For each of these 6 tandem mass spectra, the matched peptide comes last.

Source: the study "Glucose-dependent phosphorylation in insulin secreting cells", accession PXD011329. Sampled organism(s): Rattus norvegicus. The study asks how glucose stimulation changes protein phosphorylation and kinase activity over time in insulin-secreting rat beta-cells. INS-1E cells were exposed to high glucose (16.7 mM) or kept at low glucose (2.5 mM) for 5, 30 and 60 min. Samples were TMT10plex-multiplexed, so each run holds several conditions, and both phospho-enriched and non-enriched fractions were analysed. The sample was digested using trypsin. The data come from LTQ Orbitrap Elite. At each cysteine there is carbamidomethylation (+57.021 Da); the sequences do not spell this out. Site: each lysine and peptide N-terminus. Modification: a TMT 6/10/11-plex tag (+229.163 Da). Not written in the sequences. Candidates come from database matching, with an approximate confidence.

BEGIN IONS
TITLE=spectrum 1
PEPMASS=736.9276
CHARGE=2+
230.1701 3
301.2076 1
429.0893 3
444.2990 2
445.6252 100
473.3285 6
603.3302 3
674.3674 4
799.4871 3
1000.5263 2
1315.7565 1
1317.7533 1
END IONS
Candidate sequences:
1. ASGSAAPTQPK [probable, 90%]
Intensity explained: 17%; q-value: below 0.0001
Peak labels:
473.3285 y2
674.3674 b6
799.4871 y5
230.1701 tag ion
603.3302 b5
1000.5263 b9
301.2076 b1

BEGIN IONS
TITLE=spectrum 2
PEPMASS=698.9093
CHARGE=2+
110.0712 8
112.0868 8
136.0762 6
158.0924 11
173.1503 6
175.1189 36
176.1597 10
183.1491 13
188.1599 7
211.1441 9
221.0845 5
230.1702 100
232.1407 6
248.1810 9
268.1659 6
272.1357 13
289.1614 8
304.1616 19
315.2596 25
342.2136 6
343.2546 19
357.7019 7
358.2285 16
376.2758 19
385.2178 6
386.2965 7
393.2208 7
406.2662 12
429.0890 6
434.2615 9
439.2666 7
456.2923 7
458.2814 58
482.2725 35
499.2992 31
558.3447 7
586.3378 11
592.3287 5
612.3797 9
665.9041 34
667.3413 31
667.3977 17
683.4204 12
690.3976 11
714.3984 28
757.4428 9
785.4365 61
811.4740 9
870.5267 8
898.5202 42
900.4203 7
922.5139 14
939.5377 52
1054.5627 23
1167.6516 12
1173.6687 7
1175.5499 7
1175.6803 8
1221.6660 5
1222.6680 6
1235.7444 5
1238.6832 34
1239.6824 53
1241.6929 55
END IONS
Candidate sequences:
1. LDQQALPLGGR [secure, 99%]
Intensity explained: 60%; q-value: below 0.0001
Peak labels:
230.1702 tag ion
785.4365 b5
458.2814 b2
939.5377 y9
898.5202 b6
175.1189 y1
482.2725 y5-NH3
499.2992 y5
714.3984 b4
315.2596 a1
1054.5627 y10
343.2546 b1
922.5139 y9-NH3
272.1357 y3-NH3
183.1491 int LP-CO
683.4204 y7
586.3378 b3
690.3976 parent-NH3^2
158.0924 y1-NH3
612.3797 y6
211.1441 int LP
811.4740 y8
757.4428 a5
289.1614 y3
112.0868 imm(R-NH3)
870.5267 a6
558.3447 a3
385.2178 y4-NH3
232.1407 y2
342.2136 y7^2
268.1659 int PLG

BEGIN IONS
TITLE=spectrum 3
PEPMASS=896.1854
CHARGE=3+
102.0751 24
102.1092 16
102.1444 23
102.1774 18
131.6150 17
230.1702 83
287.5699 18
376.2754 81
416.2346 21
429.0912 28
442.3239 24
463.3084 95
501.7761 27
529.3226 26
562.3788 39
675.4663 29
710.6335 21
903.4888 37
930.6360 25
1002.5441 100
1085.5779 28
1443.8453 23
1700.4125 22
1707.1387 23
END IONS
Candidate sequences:
1. AASQSTQVPTVTEGVAAALLVSK [probable, 90%]
Intensity explained: 58%; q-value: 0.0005
Peak labels:
1002.5441 b8
463.3084 y2
230.1702 tag ion
376.2754 y1
562.3788 y3
903.4888 b7
675.4663 y4
930.6360 y7

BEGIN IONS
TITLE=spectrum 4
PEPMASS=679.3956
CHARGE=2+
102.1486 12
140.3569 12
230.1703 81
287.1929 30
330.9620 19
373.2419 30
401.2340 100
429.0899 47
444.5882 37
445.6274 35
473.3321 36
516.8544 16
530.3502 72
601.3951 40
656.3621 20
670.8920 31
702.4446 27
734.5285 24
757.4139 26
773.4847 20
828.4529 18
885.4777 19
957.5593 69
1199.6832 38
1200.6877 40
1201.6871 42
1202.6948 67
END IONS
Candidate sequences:
1. GNPSATAGPK [secure, 99%]
Intensity explained: 61%; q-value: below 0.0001
Peak labels:
401.2340 b2
230.1703 tag ion
530.3502 y3
957.5593 y8
601.3951 y4
473.3321 y2
670.8920 parent-NH3^2
373.2419 a2
287.1929 b1
702.4446 y5
757.4139 b6
773.4847 y6
656.3621 b5
885.4777 b8
828.4529 b7

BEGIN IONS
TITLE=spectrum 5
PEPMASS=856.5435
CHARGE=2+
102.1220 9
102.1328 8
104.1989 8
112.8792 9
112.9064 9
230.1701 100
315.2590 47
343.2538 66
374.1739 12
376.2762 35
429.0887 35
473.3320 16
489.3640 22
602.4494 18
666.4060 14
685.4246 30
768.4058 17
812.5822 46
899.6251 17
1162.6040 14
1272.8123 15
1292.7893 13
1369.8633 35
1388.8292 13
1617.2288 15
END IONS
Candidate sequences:
1. LPPEFSPLIIK [secure, 99%]
Intensity explained: 71%; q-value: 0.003
Peak labels:
230.1701 tag ion
343.2538 b1
315.2590 a1
812.5822 y5
1369.8633 y10
376.2762 y1
685.4246 y10^2
489.3640 y2
602.4494 y3
899.6251 y6
666.4060 b4
374.1739 int PEF

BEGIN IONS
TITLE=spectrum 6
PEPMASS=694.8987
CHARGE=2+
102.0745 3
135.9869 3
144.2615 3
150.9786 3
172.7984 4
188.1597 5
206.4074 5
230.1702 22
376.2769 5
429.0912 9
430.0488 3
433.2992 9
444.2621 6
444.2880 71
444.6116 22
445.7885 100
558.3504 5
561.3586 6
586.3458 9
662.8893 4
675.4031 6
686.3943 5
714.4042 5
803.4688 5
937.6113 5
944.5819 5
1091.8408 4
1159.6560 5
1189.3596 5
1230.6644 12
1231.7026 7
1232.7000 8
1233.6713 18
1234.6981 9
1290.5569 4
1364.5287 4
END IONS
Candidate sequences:
1. GEGLQNQGK [probable, 90%]
Intensity explained: 19%; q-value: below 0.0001
Peak labels:
230.1702 tag ion
586.3458 b4
433.2992 y2
561.3586 y3
675.4031 y4
376.2769 y1
558.3504 a4
714.4042 b5
803.4688 y5
686.3943 parent-NH3^2